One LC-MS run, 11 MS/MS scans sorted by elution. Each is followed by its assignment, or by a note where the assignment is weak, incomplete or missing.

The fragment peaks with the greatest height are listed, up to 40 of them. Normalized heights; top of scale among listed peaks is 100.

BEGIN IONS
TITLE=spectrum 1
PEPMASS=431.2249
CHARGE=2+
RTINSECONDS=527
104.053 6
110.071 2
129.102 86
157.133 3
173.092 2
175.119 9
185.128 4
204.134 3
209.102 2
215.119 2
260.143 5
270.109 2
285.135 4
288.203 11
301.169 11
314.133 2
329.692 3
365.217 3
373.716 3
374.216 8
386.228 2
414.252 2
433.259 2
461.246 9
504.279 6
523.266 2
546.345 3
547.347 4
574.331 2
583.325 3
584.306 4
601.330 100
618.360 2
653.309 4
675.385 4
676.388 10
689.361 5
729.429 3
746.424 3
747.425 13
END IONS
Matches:
* ATDIGGATR (confidence 0.90)
Elemental formula: C34H60N12O14
Monoisotopic mass: 860.4352 Da
From protein: Acyl-[acyl-carrier-protein]--UDP-N-acetylglucosamine O-acyltransferase (lpxA, B2ULY0)
Residues the ladder does not order: A1-T2, G5-T8
Identified fragments:
175.119 y1 +R
461.246 y5
574.331 y6 +I
689.361 y7 +D
173.092 b2 +AT
270.109 b3-18

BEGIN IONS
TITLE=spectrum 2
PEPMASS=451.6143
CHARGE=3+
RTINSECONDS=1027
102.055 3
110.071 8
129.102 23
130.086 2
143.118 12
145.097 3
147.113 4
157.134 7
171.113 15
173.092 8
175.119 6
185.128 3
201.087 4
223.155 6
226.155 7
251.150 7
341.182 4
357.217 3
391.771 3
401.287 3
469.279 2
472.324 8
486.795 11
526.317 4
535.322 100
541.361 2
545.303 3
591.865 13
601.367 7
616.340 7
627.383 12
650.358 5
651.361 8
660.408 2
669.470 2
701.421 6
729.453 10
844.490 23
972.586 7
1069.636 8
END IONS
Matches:
* VAIPKDKEALIR (confidence 0.99)
Elemental formula: C61H109N17O17
Monoisotopic mass: 1351.8187 Da
From protein: Uncharacterized protein (Amuc_2141, B2UPS1)
Residues the ladder does not order: D6-K7
Identified fragments:
175.119 y1 +R
401.287 y3 +LI
472.324 y4 +A
601.367 y5 +E
844.490 y7 +DK
972.586 y8 +K
486.795 y8^2
1069.636 y9 +P
535.322 y9^2
357.217 y9^3
591.865 y10^2 +I
627.383 y11^2 +A
171.113 b2 +VA
526.317 y9-18^2
143.118 a2
157.134 AI-28 internal
173.092 EA-28 internal
185.128 AI internal
201.087 EA internal
226.155 PK internal
341.182 PKD internal
469.279 PKDK internal
102.055 immonium E

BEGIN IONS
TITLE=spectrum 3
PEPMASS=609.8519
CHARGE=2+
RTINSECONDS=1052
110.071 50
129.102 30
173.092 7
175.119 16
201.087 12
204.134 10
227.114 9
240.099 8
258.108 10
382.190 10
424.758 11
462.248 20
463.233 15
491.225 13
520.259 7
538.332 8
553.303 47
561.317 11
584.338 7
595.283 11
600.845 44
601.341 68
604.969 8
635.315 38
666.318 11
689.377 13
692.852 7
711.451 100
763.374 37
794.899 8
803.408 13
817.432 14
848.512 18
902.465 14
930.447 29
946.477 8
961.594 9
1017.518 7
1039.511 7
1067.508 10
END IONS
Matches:
* QELHPQVVIR (confidence 0.90)
Elemental formula: C54H91N17O15
Monoisotopic mass: 1217.6881 Da
From protein: DNA-directed RNA polymerase subunit beta' (rpoC, B2UQY1)
Residues the ladder does not order: Q1-E2, P5-I9
Identified fragments:
175.119 y1 +R
711.451 y6
848.512 y7 +H
424.758 y7^2
961.594 y8 +L
258.108 b2 +QE
240.099 b2-18
491.225 b4-17
600.845 precursor-18^2
601.341 precursor-17^2
462.248 HPQV internal
110.071 immonium H
Looks chimeric with: TQIRDVCNHPAFEGSR/3 at m/z 610.63, with y5 595.283, y6 666.318, y7 763.374, b8 930.447, b9 1067.508

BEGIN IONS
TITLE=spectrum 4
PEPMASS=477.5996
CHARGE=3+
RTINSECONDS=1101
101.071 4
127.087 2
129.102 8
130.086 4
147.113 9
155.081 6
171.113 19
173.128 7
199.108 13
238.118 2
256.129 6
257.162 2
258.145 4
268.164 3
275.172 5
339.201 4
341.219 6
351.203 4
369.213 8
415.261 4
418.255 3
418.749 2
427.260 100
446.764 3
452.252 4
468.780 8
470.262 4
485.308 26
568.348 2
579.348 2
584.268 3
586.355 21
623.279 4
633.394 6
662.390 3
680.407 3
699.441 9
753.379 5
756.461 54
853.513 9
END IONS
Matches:
* QSSALDPVGITSKK (confidence 0.60)
Identified fragments:
147.113 y1 +K
633.394 y6
415.261 y8^2 +PV
129.102 y1-18
130.086 y1-17
584.268 b6-18
101.071 a1
Looks chimeric with: TPGLTPLQK/2 at m/z 477.79, with b2 199.108, b3 256.129, y2 275.172, b4 369.213, b5 470.262, y4 485.308, y5 586.355, y6 699.441, y7 756.461, y8 853.513

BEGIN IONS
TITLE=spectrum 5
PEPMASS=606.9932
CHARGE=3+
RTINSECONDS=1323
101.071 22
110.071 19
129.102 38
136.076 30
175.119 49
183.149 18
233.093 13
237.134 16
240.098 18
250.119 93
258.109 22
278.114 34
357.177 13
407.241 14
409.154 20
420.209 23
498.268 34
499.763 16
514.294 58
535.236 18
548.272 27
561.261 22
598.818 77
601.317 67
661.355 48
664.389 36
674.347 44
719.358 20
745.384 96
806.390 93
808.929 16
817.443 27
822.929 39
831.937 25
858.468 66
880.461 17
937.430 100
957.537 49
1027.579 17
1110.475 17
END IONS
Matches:
* RYINYNRDLLPPER (confidence 0.90)
Elemental formula: C81H127N25O23
Monoisotopic mass: 1817.9537 Da
From protein: Signal peptidase I (Amuc_1465, B2UL14)
Residues the ladder does not order: Y2-D8, P11-E13
Identified fragments:
175.119 y1 +R
498.268 y4 +PPE
831.937 y13^2
548.272 b8^2
661.355 b10^2 +LL
822.929 b13^2 +PPE
806.390 b6-18
601.317 precursor-17^3
136.076 immonium Y
Looks chimeric with: QEVIALEQER/2 at m/z 607.82, with b2 258.109, b3 357.177, y4 561.261, y5 674.347, y6 745.384, y7 858.468, y8 957.537

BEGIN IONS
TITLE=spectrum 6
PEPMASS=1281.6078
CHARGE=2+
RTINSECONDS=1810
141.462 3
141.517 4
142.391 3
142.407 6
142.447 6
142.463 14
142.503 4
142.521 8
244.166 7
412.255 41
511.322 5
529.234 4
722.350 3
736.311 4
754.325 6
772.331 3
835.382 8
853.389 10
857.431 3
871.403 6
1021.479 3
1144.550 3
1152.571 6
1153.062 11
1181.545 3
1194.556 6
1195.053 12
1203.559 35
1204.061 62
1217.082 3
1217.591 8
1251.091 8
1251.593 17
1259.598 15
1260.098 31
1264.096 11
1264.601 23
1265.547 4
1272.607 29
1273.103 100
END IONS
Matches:
* EEGGRHTPFFNNYRPQFYFR (confidence 0.90)
Elemental formula: C119H160N34O31
Monoisotopic mass: 2561.1989 Da
From protein: Elongation factor Tu (tuf, B2UQY9)
Residues the ladder does not order: G3-R5, H6-R14, P15-F19
Identified fragments:
857.431 y6
1152.571 y18^2
1217.082 y19^2 +E
529.234 b5
853.389 b14^2
1194.556 b19^2
1272.607 precursor-18^2
1273.103 precursor-17^2
1195.053 b19^2 M+1
1217.591 y19^2 M+1

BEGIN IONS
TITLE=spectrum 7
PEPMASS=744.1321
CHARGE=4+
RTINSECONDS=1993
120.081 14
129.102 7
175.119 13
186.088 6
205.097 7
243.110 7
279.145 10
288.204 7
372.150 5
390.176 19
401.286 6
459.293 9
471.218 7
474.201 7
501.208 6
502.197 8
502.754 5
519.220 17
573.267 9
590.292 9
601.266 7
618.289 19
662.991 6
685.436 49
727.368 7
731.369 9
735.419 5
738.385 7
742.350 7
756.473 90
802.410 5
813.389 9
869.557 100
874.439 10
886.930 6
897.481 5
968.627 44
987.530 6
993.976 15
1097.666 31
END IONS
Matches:
* SASELRTLFTKNGGSIGTPGSVAYQFER (confidence 0.60)
Identified fragments:
175.119 y1 +R
742.350 y5
813.389 y6 +A
727.368 b7-18
987.530 b9-18
120.081 immonium F
Looks chimeric with: FGGQEVIAGNIIIR/2 at m/z 743.92, with b2 205.097, y2 288.204, b4 390.176, y3 401.286, b5 519.220, b6 618.289, y6 685.436, b7 731.369, y7 756.473, b8 802.410, y8 869.557, y9 968.627, y10 1097.666

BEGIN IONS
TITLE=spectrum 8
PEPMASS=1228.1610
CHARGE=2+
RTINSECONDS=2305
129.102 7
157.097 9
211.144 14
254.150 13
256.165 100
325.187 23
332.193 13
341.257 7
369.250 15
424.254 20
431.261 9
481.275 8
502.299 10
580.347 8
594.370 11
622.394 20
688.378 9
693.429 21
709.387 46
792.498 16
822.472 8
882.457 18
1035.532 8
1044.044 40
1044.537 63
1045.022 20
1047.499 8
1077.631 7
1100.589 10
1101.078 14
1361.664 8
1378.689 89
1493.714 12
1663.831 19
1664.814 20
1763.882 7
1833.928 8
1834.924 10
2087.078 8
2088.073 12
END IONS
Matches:
* GVVLPGVAVGLDPGLNDGHWAVANK (confidence 0.99)
Elemental formula: C111H175N31O32
Monoisotopic mass: 2454.3019 Da
From protein: Beta-galactosidase (Amuc_0771, B2UQ71)
Residues the ladder does not order: G1-V2, P5-V7, G10-L11, P13-D17, G18-H19, A23-K25
Identified fragments:
332.193 y3 +ANK
431.261 y4 +V
502.299 y5 +A
688.378 y6 +W
882.457 y8 +GH
1378.689 y13
1493.714 y14 +D
1663.831 y16 +GL
1833.928 y18 +AV
2087.078 y21 +PGV
1044.044 y21^2
1100.589 y22^2 +L
157.097 b2 +GV
256.165 b3 +V
369.250 b4 +L
622.394 b7 +PGV
693.429 b8 +A
792.498 b9 +V
1077.631 b12 +GLD
1361.664 y13-17
1035.532 y21-17^2
129.102 a2
341.257 a4
211.144 LP internal
254.150 PGV internal
325.187 PGVA internal
424.254 PGVAV internal
481.275 PGVAVG internal
1044.537 y21^2 M+1
1834.924 y18 M+1
2088.073 y21 M+1

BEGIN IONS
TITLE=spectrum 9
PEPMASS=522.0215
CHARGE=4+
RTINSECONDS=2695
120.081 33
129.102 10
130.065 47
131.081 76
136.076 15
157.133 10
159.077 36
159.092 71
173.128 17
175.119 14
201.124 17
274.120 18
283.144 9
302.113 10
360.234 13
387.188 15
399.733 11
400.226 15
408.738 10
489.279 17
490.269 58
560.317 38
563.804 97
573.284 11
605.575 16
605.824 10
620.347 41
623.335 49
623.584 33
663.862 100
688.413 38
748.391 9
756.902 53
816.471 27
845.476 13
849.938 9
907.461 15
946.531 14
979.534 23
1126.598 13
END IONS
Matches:
* SALDWWSLFYQKAEGKR (confidence 0.99)
Elemental formula: C98H141N25O26
Monoisotopic mass: 2084.0480 Da
From protein: Glycosyl transferase family 2 (Amuc_0757, B2UQ58)
Residues the ladder does not order: S1-A2, G15-K16
Identified fragments:
175.119 y1 +R
360.234 y3 +GK
489.279 y4 +E
560.317 y5 +A
688.413 y6 +K
816.471 y7 +Q
408.738 y7^2
979.534 y8 +Y
490.269 y8^2
1126.598 y9 +F
563.804 y9^2
620.347 y10^2 +L
663.862 y11^2 +S
756.902 y12^2 +W
849.938 y13^2 +W
907.461 y14^2 +D
159.077 b2 +SA
387.188 b4 +LD
399.733 y7-18^2
400.226 y7-17^2
748.391 y12-17^2
131.081 a2
173.128 SL-28 internal
201.124 SL internal
274.120 WS internal
302.113 DW internal
573.284 WWSL internal
120.081 immonium F
136.076 immonium Y
159.092 immonium W

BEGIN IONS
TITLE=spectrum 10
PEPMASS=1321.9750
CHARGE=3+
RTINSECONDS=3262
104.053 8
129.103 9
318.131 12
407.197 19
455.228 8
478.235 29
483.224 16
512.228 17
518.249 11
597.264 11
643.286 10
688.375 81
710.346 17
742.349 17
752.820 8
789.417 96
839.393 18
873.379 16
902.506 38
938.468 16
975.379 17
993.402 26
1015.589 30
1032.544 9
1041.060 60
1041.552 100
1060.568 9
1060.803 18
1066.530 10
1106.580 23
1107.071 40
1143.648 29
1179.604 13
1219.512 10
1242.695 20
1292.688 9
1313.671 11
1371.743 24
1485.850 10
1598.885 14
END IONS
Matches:
* TTDVTGCCTLPEGVEM(+15.99)VMPGDNVNLEVQLITPIAMEK (confidence 0.70)
* TTDVTGCCTLPEGVEMVM(+15.99)PGDNVNLEVQLITPIAMEK (confidence 0.20)
From protein: Elongation factor Tu (tuf, B2UQY9)
Identified fragments, taking the likeliest candidate:
407.197 y3 +MEK
478.235 y4 +A
688.375 y6 +PI
789.417 y7 +T
902.506 y8 +I
1015.589 y9 +L
1143.648 y10 +Q
1371.743 y12 +EV
1598.885 y14 +NL
1041.060 y19^2
1106.580 y20^2 +M
318.131 b3 +TTD
518.249 b5 +VT
129.103 y1-18
1032.544 y19-17^2
483.224 PGDNV internal
597.264 PGDNVN internal
104.053 immonium M

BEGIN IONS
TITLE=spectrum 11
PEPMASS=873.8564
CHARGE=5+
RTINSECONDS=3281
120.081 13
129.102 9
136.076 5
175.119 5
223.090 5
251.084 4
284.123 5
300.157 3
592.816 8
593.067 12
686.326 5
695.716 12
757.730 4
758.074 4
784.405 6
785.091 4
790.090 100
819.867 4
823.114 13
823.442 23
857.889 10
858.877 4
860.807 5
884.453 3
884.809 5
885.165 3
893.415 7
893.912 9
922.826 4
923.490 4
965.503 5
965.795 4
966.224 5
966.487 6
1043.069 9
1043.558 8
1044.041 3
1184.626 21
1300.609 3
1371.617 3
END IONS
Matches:
* FCGSLGDQIHEIAVEDALVPGEPFWSNYVRGVLANLHRR (confidence 0.90)
Elemental formula: C196H298N56O56S
Monoisotopic mass: 4364.1913 Da
From protein: Galactokinase (Amuc_0969, B2UQR6)
Residues the ladder does not order: F1-C2, G3-I12, V14-E15, G21-E22, P23-R38
Identified fragments:
175.119 y1 +R
1043.069 y17^2
695.716 y17^3
757.730 y19^3 +GE
1184.626 y20^2 +P
790.090 y20^3
823.114 y21^3 +V
860.807 y22^3 +L
922.826 y24^3 +DA
251.084 b2 +FC
1300.609 b12
1371.617 b13 +A
686.326 b13^2
857.889 b16^2 +VED
893.415 b17^2 +A
223.090 a2
284.123 PGE internal
300.157 AVE internal
120.081 immonium F
136.076 immonium Y
823.442 y21^3 M+1
893.912 b17^2 M+1

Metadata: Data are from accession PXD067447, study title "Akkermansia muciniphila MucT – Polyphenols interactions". Derived from Akkermansia muciniphila ATCC BAA-835. Conditions of this sample: strain: MucT (ATCC BAA-835); material: cells; medium: basal medium; treatment: vehicle control; time: 12 h. Cleavage enzyme: trypsin. Instrument: Orbitrap Exploris 480 (fragmentation by HCD).